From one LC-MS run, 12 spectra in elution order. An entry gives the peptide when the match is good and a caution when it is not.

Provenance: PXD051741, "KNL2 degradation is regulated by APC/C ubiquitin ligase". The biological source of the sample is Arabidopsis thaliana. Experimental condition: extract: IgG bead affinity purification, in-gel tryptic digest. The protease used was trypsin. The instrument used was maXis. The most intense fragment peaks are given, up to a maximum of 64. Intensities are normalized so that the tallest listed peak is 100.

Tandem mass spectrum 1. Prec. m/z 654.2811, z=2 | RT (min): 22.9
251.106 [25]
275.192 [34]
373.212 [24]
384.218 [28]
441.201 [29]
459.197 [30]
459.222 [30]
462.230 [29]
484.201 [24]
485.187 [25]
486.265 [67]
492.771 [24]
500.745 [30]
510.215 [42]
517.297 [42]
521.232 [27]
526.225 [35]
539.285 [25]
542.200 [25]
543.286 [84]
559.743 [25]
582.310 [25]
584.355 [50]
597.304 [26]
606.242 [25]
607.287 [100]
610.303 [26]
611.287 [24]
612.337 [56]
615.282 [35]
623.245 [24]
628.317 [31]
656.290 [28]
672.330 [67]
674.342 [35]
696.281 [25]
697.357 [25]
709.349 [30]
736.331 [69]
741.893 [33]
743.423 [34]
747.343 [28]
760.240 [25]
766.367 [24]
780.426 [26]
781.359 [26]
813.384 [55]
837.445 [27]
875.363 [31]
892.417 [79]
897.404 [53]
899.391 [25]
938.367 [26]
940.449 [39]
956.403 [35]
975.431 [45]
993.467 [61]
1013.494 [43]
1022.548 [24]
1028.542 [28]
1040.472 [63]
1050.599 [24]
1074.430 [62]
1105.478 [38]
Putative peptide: SYTGYEPTSM(ox)R
Reliability: fair, 80%
Peaks accounted for:
607.287 → y5
736.331 → y6
956.403 → y8
251.106 → b2
899.391 → b8
543.286 → y5-CH4SO
672.330 → y6-CH4SO
441.201 → y7-H2O++
892.417 → y8-CH4SO
993.467 → y9-CH4SO

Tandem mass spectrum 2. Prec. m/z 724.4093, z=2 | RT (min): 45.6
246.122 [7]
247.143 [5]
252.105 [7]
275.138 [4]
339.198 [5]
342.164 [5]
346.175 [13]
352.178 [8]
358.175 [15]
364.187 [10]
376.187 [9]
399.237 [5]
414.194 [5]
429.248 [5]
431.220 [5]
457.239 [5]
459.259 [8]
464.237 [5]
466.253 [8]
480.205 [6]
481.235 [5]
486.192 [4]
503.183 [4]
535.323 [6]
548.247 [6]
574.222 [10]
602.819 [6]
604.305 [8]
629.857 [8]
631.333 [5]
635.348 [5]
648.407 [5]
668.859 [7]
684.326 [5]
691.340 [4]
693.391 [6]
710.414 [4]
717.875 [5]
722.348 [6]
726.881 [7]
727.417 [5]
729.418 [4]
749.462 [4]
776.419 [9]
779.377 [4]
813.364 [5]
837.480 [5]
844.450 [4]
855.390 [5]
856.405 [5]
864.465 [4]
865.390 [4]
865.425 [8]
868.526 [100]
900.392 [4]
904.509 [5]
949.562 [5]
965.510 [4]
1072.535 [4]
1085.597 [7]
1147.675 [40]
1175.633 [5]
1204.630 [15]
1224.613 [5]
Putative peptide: TAQPTLSTLYKPK
Reliability: fair, 80%
Peaks accounted for:
535.323 → y4
648.407 → y5
749.462 → y6
949.562 → y8
1147.675 → y10
629.857 → y11-NH3++
481.235 → b5-H2O

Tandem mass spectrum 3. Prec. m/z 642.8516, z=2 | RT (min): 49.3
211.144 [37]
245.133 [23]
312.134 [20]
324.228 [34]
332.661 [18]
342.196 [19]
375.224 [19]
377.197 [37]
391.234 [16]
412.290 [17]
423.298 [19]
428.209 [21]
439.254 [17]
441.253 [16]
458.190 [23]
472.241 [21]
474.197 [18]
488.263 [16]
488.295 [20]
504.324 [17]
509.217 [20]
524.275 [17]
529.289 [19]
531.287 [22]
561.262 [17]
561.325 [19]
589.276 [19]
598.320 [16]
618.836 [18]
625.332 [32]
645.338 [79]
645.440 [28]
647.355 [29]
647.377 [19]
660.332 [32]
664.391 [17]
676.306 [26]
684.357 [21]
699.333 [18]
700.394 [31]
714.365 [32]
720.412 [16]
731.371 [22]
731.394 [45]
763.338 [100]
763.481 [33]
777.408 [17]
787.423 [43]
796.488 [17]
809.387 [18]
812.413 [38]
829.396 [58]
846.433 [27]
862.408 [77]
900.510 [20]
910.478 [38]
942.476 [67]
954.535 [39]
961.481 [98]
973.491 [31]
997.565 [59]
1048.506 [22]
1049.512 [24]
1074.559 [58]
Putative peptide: (+26)-LAIVVSSPDMAR
Reliability: good, 85%
Mods: an acetaldehyde adduct on the N-terminus | Error: -1.6 ppm | Explained intensity: 27% | Cleavages seen: 7 of 11
Peaks accounted for:
377.197 → y3
589.276 → y5
676.306 → y6
763.338 → y7
862.408 → y8
961.481 → y9
1074.559 → y10
211.144 → b2
324.228 → b3
423.298 → b4
472.241 → y9-H2O++

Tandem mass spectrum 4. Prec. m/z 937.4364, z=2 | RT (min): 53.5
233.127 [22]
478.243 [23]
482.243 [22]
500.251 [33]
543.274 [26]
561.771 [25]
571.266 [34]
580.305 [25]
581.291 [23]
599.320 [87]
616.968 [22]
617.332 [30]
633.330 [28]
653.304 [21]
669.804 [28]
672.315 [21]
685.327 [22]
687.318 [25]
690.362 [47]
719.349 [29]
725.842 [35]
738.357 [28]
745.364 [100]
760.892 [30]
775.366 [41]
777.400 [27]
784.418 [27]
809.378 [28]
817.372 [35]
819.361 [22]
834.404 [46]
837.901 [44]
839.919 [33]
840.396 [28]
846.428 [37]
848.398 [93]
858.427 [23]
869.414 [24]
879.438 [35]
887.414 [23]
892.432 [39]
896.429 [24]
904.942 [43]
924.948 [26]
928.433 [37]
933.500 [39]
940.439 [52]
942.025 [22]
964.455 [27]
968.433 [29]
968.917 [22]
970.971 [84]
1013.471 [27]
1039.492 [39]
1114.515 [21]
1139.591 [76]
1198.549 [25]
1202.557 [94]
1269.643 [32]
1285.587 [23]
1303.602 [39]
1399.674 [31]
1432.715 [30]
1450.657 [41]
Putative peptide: GLEAAETYFN(deam)SLDDSIK
Reliability: good, 85%
Mods: deamidation on N10 | Error: -2.5 ppm | Explained intensity: 21% | Cleavages seen: 6 of 16
Peaks accounted for:
690.362 → y6
777.400 → y7
892.432 → y8
1039.492 → y9
1202.557 → y10
1303.602 → y11
571.266 → b6
672.315 → b7
1285.587 → y11-H2O
817.372 → b8-H2O
964.455 → b9-H2O
543.274 → a6
928.433 → precursor-H2O++

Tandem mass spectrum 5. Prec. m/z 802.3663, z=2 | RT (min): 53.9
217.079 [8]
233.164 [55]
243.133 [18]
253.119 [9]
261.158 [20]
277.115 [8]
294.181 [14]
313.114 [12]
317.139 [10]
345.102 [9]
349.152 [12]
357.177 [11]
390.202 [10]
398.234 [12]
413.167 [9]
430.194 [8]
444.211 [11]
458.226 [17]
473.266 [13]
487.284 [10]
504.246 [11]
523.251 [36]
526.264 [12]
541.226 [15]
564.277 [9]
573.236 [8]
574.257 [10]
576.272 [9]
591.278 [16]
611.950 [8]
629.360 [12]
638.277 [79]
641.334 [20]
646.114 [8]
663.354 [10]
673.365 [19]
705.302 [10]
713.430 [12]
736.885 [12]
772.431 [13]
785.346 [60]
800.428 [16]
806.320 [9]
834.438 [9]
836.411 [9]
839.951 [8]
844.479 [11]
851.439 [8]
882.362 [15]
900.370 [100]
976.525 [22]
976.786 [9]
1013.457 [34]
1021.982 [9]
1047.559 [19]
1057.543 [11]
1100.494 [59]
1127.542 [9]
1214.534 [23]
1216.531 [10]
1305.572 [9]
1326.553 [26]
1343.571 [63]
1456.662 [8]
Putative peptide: FLENSLDFN(deam)GGDFK
Reliability: firm, 99%
Mods: deamidation on N9 | Error: -1.3 ppm | Explained intensity: 60% | Cleavages seen: 10 of 13
Peaks accounted for:
294.181 → y2
523.251 → y5
638.277 → y6
785.346 → y7
900.370 → y8
1013.457 → y9
1100.494 → y10
1214.534 → y11
1343.571 → y12
1456.662 → y13
261.158 → b2
390.202 → b3
504.246 → b4
591.278 → b5
882.362 → y8-H2O
1326.553 → y12-NH3
574.257 → b5-NH3
233.164 → a2
243.133 → internal LE
345.102 → internal N(deam)GGD
357.177 → internal LEN
430.194 → internal NSLD
444.211 → internal LENS

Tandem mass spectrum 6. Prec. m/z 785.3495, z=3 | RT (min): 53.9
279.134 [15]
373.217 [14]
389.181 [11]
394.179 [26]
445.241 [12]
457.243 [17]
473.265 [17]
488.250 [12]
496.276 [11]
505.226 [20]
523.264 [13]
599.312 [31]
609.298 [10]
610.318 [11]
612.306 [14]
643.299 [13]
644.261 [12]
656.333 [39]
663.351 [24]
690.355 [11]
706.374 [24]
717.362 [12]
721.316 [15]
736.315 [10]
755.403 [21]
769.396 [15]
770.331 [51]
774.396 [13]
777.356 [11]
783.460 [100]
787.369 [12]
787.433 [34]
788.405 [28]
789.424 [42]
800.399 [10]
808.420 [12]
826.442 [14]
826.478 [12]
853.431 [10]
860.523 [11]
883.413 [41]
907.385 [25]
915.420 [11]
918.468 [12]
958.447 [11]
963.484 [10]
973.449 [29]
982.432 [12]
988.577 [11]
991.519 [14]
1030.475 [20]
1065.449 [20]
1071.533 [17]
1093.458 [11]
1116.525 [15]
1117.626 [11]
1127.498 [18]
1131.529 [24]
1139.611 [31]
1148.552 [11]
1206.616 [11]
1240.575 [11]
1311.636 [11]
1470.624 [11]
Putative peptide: RDYTANEGWETFLSYEDTR as its M+1 isotope
Reliability: good, 90%
Mods: none | Explained intensity: 17% | Cleavages seen: 7 of 18
Peaks accounted for:
770.331 → y6
883.413 → y7
1030.475 → y8
1131.529 → y9
721.316 → b6
907.385 → b8
1093.458 → b9
1470.624 → b12

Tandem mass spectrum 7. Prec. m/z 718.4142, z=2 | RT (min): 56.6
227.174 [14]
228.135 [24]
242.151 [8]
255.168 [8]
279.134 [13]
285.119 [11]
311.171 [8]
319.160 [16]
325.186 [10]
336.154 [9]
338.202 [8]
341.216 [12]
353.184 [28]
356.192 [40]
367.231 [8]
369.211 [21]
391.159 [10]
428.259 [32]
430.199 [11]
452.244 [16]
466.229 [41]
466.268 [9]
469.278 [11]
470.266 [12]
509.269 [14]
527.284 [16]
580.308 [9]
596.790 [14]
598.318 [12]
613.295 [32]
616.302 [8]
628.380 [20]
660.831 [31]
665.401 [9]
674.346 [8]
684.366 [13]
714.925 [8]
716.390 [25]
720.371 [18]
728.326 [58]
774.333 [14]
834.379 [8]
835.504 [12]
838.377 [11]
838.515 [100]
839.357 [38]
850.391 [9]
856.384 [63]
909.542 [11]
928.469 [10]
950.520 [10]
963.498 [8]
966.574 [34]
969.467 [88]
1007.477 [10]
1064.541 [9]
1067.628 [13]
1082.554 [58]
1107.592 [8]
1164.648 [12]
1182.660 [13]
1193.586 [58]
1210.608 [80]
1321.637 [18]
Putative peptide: (ac)-VLNTGAPITVPVGR
Reliability: fair, 80%
Peaks accounted for:
428.259 → y4
628.380 → y6
838.515 → y8
909.542 → y9
966.574 → y10
1067.628 → y11
255.168 → b2
369.211 → b3
470.266 → b4
527.284 → b5
598.318 → b6
1164.648 → y12-NH3
452.244 → b4-H2O
509.269 → b5-H2O
580.308 → b6-H2O
227.174 → a2
341.216 → a3

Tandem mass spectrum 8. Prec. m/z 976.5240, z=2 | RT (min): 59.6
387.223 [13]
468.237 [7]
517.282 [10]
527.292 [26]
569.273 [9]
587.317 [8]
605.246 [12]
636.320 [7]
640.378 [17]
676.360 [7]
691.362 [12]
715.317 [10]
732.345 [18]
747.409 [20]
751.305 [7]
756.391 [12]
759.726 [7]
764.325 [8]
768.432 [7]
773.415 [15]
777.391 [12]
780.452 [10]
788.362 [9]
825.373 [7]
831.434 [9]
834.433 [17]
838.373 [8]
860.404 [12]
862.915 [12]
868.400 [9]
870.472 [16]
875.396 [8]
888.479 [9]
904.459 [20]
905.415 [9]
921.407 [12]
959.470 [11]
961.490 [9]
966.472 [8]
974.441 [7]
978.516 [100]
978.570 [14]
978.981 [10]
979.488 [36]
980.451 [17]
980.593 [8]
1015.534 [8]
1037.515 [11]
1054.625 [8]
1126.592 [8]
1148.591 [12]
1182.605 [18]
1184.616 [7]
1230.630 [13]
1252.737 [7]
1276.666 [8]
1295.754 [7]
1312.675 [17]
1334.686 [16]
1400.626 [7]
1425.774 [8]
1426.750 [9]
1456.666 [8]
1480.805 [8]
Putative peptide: N(deam)SVGLTQQEILQLPTGPR
Reliability: tentative, 50%
Peaks accounted for:
527.292 → y5
640.378 → y6
768.432 → y7
1480.805 → y13
1184.616 → b11
1312.675 → b12
1425.774 → b13

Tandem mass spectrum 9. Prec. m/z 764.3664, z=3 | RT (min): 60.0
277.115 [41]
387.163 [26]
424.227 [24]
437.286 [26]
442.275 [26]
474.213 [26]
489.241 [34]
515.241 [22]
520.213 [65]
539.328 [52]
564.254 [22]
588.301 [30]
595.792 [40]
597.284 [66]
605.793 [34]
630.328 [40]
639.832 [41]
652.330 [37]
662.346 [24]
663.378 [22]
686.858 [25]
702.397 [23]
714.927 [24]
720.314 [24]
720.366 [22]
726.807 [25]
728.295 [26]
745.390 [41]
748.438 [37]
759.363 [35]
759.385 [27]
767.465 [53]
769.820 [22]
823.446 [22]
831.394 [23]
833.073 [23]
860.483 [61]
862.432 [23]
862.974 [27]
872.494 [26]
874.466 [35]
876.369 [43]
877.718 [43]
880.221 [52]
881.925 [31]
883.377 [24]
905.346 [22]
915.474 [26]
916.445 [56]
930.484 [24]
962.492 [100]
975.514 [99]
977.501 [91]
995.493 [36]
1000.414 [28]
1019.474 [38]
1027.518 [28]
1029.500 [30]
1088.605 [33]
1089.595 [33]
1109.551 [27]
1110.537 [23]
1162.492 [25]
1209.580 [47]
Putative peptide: (+26)-INTYGGEDILWSPYGTHWR
Reliability: speculative, 35%
Peaks accounted for:
916.445 → y7
1019.474 → y17++
876.369 → b8

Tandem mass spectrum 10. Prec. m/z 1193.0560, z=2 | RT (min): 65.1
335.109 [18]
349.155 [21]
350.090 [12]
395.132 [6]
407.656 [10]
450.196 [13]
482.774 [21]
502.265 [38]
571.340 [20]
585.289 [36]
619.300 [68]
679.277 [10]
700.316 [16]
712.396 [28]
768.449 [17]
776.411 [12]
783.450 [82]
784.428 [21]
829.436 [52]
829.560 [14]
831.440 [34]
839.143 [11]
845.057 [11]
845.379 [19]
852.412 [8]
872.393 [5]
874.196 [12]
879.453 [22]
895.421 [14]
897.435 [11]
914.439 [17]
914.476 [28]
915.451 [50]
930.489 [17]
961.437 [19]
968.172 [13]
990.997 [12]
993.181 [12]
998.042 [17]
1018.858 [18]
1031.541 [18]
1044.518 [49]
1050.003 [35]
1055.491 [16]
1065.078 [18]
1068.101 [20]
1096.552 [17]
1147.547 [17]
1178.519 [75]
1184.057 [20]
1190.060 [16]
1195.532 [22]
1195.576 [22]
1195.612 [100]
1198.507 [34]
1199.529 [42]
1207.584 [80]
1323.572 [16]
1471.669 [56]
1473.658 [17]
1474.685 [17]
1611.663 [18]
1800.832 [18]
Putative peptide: ESAPSLDTIC(triox)LYGGTPIGQQMR
Reliability: tentative, 40%
Peaks accounted for:
619.300 → y5
829.436 → y7
930.489 → y8
1044.518 → y10
1207.584 → y11
1471.669 → y13
1800.832 → y16
585.289 → b6
700.316 → b7
914.439 → b9
1178.519 → b11
1323.572 → b12-H2O
1184.057 → precursor-H2O++

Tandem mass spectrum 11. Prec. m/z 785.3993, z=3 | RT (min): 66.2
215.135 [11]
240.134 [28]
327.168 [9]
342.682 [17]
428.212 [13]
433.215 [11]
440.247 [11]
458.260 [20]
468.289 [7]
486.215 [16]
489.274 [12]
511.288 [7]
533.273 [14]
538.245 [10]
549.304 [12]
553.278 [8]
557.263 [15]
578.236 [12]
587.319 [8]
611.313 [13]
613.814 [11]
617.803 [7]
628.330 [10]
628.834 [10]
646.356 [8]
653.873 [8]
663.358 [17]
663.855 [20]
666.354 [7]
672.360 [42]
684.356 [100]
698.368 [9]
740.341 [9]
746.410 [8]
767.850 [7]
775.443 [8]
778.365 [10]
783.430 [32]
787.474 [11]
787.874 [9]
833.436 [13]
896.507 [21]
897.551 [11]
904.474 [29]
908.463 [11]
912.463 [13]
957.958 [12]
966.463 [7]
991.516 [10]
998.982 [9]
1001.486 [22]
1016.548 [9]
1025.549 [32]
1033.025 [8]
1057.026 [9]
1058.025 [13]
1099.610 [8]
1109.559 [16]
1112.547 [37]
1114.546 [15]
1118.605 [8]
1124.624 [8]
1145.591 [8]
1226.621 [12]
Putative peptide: (+26)-VNISFIVNEAEAEGC(cam)VQALHK
Reliability: speculative, 35%
Peaks accounted for:
468.289 → y4
912.463 → y8
1112.547 → y10
778.365 → y14++
957.958 → y17++
1001.486 → y18++
1058.025 → y19++
240.134 → b2
440.247 → b4
587.319 → b5
1025.549 → b9-NH3

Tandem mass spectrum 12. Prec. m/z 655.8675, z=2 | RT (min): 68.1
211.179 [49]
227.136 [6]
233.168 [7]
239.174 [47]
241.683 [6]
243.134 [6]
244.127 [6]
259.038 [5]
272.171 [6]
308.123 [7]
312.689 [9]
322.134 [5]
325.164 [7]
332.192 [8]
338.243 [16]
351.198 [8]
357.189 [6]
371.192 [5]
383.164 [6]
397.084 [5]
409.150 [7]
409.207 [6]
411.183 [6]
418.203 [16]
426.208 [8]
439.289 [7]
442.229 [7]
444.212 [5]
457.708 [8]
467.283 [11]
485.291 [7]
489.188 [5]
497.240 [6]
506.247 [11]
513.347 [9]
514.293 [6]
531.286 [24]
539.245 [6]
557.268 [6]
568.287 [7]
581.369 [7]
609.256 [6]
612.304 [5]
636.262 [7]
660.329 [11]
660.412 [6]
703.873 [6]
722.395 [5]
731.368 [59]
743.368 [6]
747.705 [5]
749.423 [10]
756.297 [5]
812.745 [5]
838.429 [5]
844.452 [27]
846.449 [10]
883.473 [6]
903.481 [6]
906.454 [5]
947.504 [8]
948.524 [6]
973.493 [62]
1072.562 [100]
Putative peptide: (+26)-VLVELAELQDR
Reliability: fair, 75%
Peaks accounted for:
418.203 → y3
531.286 → y4
660.329 → y5
731.368 → y6
844.452 → y7
973.493 → y8
1072.562 → y9
239.174 → b2
338.243 → b3
467.283 → b4
211.179 → a2
439.289 → a4
243.134 → internal EL
371.192 → internal ELQ
442.229 → internal AELQ